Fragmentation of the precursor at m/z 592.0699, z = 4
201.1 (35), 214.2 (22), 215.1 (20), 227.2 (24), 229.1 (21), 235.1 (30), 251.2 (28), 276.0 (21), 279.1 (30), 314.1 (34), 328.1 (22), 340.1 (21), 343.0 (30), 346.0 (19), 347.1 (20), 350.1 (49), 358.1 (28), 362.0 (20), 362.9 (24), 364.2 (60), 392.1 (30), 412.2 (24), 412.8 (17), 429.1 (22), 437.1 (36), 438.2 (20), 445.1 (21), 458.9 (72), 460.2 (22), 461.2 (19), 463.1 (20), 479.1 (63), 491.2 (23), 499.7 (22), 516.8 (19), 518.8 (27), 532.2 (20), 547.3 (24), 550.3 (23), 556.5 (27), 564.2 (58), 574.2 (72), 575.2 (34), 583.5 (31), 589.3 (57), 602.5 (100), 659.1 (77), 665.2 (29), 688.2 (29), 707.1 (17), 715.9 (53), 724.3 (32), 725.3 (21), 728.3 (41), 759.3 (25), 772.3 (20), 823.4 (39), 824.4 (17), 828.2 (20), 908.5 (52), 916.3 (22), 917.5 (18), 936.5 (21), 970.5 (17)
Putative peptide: QGVTPGLAVILIGDDPASHSYVR, strong, 90%
Molecular formula: C105H169N29O33
Error: +2.8 ppm
Explained intensity: 22%
Organism: Bacillus subtilis
Measured neutral mass: 2364.250 Da
Residues whose order the peaks leave open: Q1-A8, G13-D15, P16-S20, Y21-R23
Fragment annotation:
201.1 35 ?
214.2 22 ?
215.1 20 ?
227.2 24 ?
229.1 21 ?
235.1 30 ?
251.2 28 ?
276.0 21 ?
279.1 30 ?
314.1 34 ?
328.1 22 ?
340.1 21 ?
343.0 30 ?
346.0 19 ?
347.1 20 ?
350.1 49 ?
358.1 28 ?
362.0 20 ?
362.9 24 ?
364.2 60 ?
392.1 30 ?
412.2 24 ?
412.8 17 ?
429.1 22 ?
437.1 36 y3
438.2 20 ?
445.1 21 ?
458.9 72 y8^2
460.2 22 ?
461.2 19 ?
463.1 20 ?
479.1 63 ?
491.2 23 ?
499.7 22 ?
516.8 19 ?
518.8 27 ?
532.2 20 ?
547.3 24 ?
550.3 23 ?
556.5 27 ?
564.2 58 ?
574.2 72 ?
575.2 34 ?
583.5 31 ?
589.3 57 ?
602.5 100 y11^2
659.1 77 y12^2 or b14-H2O^2
665.2 29 ?
688.2 29 ?
707.1 17 ?
715.9 53 ?
724.3 32 b8
725.3 21 ?
728.3 41 ?
759.3 25 ?
772.3 20 y14^2
823.4 39 b9
824.4 17 b9 iso1
828.2 20 ?
908.5 52 ?
916.3 22 y8
917.5 18 ?
936.5 21 b10
970.5 17 ?

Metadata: Organism(s): Bacillus subtilis subsp. subtilis NCIB 3610 = ATCC 6051 = DSM 10. Conditions of this sample: strain: NCIB 3610; material: pellicle biofilm cells; time: 28 h. The peptides result from digestion with trypsin. Fragmentation used: HCD. Fragment masses are of low resolution, good to about 0.5 m/z.